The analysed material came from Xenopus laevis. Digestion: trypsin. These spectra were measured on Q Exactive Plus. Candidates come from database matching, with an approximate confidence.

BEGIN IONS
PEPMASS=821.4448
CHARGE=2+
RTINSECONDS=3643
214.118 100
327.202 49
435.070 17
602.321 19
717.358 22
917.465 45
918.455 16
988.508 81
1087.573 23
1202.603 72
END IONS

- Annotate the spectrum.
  {"602.321": "y5", "717.358": "y6 +D", "917.465": "y8 +SL", "988.508": "y9 +A", "1087.573": "y10 +V", "1202.603": "y11 +D", "214.118": "b2 +VN", "327.202": "b3 +L"}

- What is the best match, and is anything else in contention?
  VNLLDVASLDQVEAR
Confidence in the match: near certain, 99%

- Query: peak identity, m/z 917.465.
  That peak, m/z 917.465, is y8: the last 8 residues (SLDQVEAR), charge 1+.

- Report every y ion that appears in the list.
  y5, y6, y8, y9, y10 and y11.